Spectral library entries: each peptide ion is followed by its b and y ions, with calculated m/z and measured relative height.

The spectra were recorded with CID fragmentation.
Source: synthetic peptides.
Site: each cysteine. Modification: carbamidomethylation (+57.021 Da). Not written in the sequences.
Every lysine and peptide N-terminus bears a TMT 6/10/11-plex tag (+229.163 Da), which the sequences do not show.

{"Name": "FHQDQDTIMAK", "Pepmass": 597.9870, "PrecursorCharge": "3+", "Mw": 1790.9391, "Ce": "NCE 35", "mz": [289.680, 321.682, 376.276, 377.239, 379.195, 443.224, 447.313, 500.738, 514.298, 518.289, 551.262, 575.802, 578.353, 607.804, 639.832, 642.356, 673.324, 691.437, 708.843, 757.383, 792.485, 885.442, 907.512, 1000.469, 1101.516, 1214.600], "relInt": [2, 2, 27, 6, 9, 10, 59, 31, 7, 1, 39, 9, 100, 23, 1, 4, 55, 21, 30, 7, 10, 2, 4, 2, 1, 1], "ion": ["y3(2+)", "b3(2+)", "y1", "b1", "b4(2+)", "b5(2+)", "y2", "b6(2+)", "b2", "y7(2+)", "b7(2+)", "y8(2+)", "y3", "b8(2+)", "y9(2+)", "b3", "b9(2+)", "y4", "b10(2+)", "b4", "y5", "b5", "y6", "b6", "b7", "b8"]}

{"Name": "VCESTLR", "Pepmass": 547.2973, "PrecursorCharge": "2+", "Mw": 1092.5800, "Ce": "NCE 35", "mz": [175.119, 288.203, 303.166, 329.239, 389.251, 476.283, 489.269, 605.325, 618.312, 705.344, 765.356, 806.392, 919.476], "relInt": [32, 7, 3, 28, 5, 100, 28, 8, 90, 22, 62, 68, 65], "ion": ["y1", "y2", "y5(2+)", "b1", "y3", "y4", "b2", "y5", "b3", "b4", "y6", "b5", "b6"]}

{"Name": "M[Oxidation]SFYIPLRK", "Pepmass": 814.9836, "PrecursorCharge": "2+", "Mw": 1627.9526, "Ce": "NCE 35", "mz": [371.760, 376.276, 377.206, 464.238, 509.834, 532.377, 583.368, 611.306, 626.884, 627.349, 645.461, 742.514, 774.369, 855.598, 887.453, 1018.661, 1097.590, 1165.729, 1252.761, 1253.691], "relInt": [3, 25, 9, 2, 1, 4, 7, 9, 5, 10, 2, 53, 100, 11, 25, 17, 3, 8, 25, 27], "ion": ["y4(2+)", "y1", "b1", "b2", "y6(2+)", "y2", "y7(2+)", "b3", "y8(2+)", "b8(2+)", "y3", "y4", "b4", "y5", "b5", "y6", "b7", "y7", "y8", "b8"]}

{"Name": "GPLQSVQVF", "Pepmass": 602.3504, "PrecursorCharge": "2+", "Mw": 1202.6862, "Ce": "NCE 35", "mz": [265.155, 393.213, 497.328, 579.314, 625.387, 811.488, 939.546], "relInt": [30, 40, 10, 30, 20, 100, 90], "ion": ["y2", "y3", "b3", "y5", "b4", "b6", "b7"]}

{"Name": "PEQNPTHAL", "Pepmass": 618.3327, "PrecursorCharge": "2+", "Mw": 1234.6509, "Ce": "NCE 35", "mz": [340.198, 441.246, 456.266, 517.267, 538.298, 552.785, 584.324, 698.367, 780.400, 795.420, 896.468, 1033.526], "relInt": [8, 1, 4, 45, 14, 100, 4, 17, 1, 2, 30, 1], "ion": ["y3", "y4", "b2", "b7(2+)", "y5", "b8(2+)", "b3", "b4", "y7", "b5", "b6", "b7"]}

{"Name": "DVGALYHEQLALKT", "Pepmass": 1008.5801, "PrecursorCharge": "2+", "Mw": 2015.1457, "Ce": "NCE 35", "mz": [345.197, 444.266, 477.323, 501.287, 557.790, 572.324, 584.848, 590.407, 621.819, 661.445, 666.380, 678.361, 685.408, 713.880, 758.440, 770.422, 774.529, 786.951, 836.485, 848.472, 902.587, 949.051, 985.530, 1031.630, 1114.573, 1168.689, 1242.632, 1331.752, 1355.716, 1426.753, 1444.836, 1515.873, 1539.837, 1572.895, 1671.963], "relInt": [13, 4, 6, 5, 3, 10, 2, 8, 3, 7, 1, 2, 16, 6, 2, 4, 9, 3, 24, 27, 11, 100, 13, 9, 7, 17, 7, 12, 7, 6, 4, 2, 7, 5, 5], "ion": ["b1", "b2", "y2", "b3", "b8(2+)", "b4", "y8(2+)", "y3", "b9(2+)", "y4", "y9(2+)", "b10(2+)", "b5", "b11(2+)", "y11(2+)", "b12(2+)", "y5", "y12(2+)", "y13(2+)", "b6", "y6", "b13(2+)", "b7", "y7", "b8", "y8", "b9", "y9", "b10", "b11", "y10", "y11", "b12", "y12", "y13"]}

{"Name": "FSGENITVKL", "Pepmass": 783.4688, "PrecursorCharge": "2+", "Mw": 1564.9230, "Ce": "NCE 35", "mz": [377.239, 464.271, 489.360, 521.292, 523.326, 588.428, 595.353, 650.335, 689.476, 717.922, 764.378, 802.560, 877.462, 916.603, 978.509, 1045.646, 1077.578, 1102.667, 1189.699], "relInt": [15, 12, 36, 5, 2, 18, 3, 24, 35, 100, 23, 10, 24, 24, 19, 4, 19, 15, 32], "ion": ["b1", "b2", "y2", "b3", "y7(2+)", "y3", "y9(2+)", "b4", "y4", "b9(2+)", "b5", "y5", "b6", "y6", "b7", "y7", "b8", "y8", "y9"]}

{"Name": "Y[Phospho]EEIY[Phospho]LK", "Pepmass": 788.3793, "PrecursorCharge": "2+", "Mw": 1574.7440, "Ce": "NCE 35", "mz": [376.276, 473.200, 487.762, 489.360, 552.283, 602.242, 731.285, 732.389, 844.369, 845.474, 974.516, 1087.399, 1103.559, 1200.483], "relInt": [100, 38, 3, 55, 1, 40, 51, 100, 58, 67, 3, 43, 16, 62], "ion": ["y1", "b1", "y5(2+)", "y2", "y6(2+)", "b2", "b3", "y3", "b4", "y4", "y5", "b5", "y6", "b6"]}

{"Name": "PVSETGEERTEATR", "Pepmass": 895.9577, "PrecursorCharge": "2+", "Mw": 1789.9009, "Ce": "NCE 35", "mz": [347.204, 426.291, 476.246, 513.323, 575.278, 577.294, 607.814, 639.800, 642.366, 658.338, 683.316, 722.859, 732.850, 733.395, 743.414, 758.378, 800.435, 808.902, 862.438, 929.478, 1048.502, 1058.520, 1149.549, 1214.621, 1278.592, 1315.669, 1365.624, 1444.712, 1515.749, 1616.797], "relInt": [30, 30, 9, 20, 7, 32, 5, 2, 64, 5, 7, 25, 2, 39, 20, 11, 30, 68, 50, 100, 9, 70, 34, 14, 2, 5, 7, 43, 2, 23], "ion": ["y3", "b2", "y4", "b3", "y10(2+)", "y5", "b9(2+)", "y11(2+)", "b4", "b10(2+)", "y12(2+)", "b11(2+)", "y13(2+)", "y6", "b5", "b12(2+)", "b6", "b13(2+)", "y7", "b7", "y9", "b8", "y10", "b9", "y11", "b10", "y12", "b11", "b12", "b13"]}

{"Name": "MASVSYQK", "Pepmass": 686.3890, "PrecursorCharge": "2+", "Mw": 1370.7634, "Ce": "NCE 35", "mz": [361.211, 376.276, 377.718, 427.253, 432.248, 504.334, 519.280, 618.348, 667.398, 705.380, 754.430, 853.498, 868.444, 940.530, 996.502, 1011.567], "relInt": [47, 36, 5, 4, 37, 27, 59, 43, 35, 28, 100, 34, 14, 59, 27, 72], "ion": ["b1", "y1", "y4(2+)", "y5(2+)", "b2", "y2", "b3", "b4", "y3", "b5", "y4", "y5", "b6", "y6", "b7", "y7"]}

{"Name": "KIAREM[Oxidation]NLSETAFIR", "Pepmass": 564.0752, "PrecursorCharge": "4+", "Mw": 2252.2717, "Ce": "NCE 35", "mz": [435.271, 468.761, 477.623, 506.309, 528.850, 549.648, 583.331, 607.356, 700.512, 736.399, 823.431, 823.969, 910.011], "relInt": [20, 40, 20, 40, 60, 100, 20, 80, 60, 40, 40, 40, 20], "ion": ["y3", "y8(2+)", "b8(3+)", "y4", "b5(2+)", "b10(3+)", "b11(3+)", "y5", "b2", "y6", "y7", "b10(2+)", "b12(2+)"]}

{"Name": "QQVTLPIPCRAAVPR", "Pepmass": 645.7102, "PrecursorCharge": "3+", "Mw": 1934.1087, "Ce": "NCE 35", "mz": [272.172, 335.211, 358.229, 371.240, 415.227, 442.277, 463.753, 486.287, 513.314, 520.295, 568.821, 585.356, 625.364, 669.415, 675.887, 686.403, 711.908, 725.422, 747.427, 782.945, 789.451, 799.488, 829.446, 832.479, 881.006, 896.540, 926.499, 1009.624, 1136.636, 1266.708], "relInt": [12, 28, 31, 4, 6, 13, 26, 36, 25, 3, 40, 31, 84, 16, 48, 39, 10, 46, 17, 37, 84, 60, 4, 100, 47, 8, 12, 28, 15, 1], "ion": ["y2", "y6(2+)", "b1", "y3", "y7(2+)", "y4", "y8(2+)", "b2", "y5", "y9(2+)", "y10(2+)", "b3", "y11(2+)", "y6", "y12(2+)", "b4", "b10(2+)", "y13(2+)", "b11(2+)", "b12(2+)", "y14(2+)", "b5", "y7", "b13(2+)", "b14(2+)", "b6", "y8", "b7", "y10", "b9"]}